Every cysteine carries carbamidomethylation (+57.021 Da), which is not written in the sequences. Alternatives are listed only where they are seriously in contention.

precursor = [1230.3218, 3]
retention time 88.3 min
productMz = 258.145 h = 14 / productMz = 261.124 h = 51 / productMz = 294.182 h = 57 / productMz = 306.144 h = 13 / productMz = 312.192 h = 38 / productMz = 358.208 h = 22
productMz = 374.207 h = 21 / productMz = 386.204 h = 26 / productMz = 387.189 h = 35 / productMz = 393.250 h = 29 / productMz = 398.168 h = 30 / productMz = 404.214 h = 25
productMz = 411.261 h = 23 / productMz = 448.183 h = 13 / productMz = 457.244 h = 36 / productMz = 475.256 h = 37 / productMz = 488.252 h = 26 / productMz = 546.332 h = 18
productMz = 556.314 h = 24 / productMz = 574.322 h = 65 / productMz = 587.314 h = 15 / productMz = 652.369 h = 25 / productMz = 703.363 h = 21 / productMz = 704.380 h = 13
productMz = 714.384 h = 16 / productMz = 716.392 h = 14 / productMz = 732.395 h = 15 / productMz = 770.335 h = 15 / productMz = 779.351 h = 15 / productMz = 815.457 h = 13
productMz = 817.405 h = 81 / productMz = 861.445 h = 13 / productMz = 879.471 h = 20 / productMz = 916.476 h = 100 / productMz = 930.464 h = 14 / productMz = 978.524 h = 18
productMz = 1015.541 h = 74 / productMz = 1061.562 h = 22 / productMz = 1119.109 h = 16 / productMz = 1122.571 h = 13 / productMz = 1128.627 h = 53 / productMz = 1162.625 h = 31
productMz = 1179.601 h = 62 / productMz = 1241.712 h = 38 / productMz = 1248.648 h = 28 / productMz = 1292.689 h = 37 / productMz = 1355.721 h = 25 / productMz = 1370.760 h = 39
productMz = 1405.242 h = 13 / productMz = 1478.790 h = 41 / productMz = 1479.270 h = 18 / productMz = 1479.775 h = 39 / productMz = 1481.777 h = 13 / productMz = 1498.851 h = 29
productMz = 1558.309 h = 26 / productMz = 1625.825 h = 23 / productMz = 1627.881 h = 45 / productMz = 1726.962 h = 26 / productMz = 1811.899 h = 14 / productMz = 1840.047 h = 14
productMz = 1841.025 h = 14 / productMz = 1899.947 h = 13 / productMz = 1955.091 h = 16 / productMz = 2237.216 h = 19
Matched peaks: 404.214 [y3] | 703.363 [y6] | 817.405 [y7] | 916.476 [y8] | 1015.541 [y9] | 1128.627 [y10] | 1241.712 [y11] | 1370.760 [y12] | 1498.851 [y13] | 261.124 [b2] | 374.207 [b3] | 475.256 [b4] | 574.322 [b5] | 732.395 [b7] | 879.471 [b8] | 978.524 [b9] | 258.145 [y2-H2O] | 386.204 [y3-H2O] | 387.189 [y3-NH3] | 457.244 [b4-H2O] | 556.314 [b5-H2O] | 714.384 [b7-H2O] | 861.445 [b8-H2O] | 1061.562 [b10-H2O] | 546.332 [a5] | 294.182 [internal PIT-H2O] | 306.144 [internal SAF] | 312.192 [internal PIT] | 411.261 [internal PITV]
Rank 1: YPITVSAFVTVGDSP(ox)NADIVKKELLVVNEGIQEK
Probability: 0.60
Observed mass: 3687.944 Da

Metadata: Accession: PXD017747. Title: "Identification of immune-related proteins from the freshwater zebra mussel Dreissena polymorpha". The sample was obtained from Dreissena polymorpha. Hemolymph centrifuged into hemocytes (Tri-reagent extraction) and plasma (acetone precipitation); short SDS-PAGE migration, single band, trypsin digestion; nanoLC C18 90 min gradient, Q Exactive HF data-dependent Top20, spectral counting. Proteolytic enzyme: trypsin. Instrument: Q Exactive HF.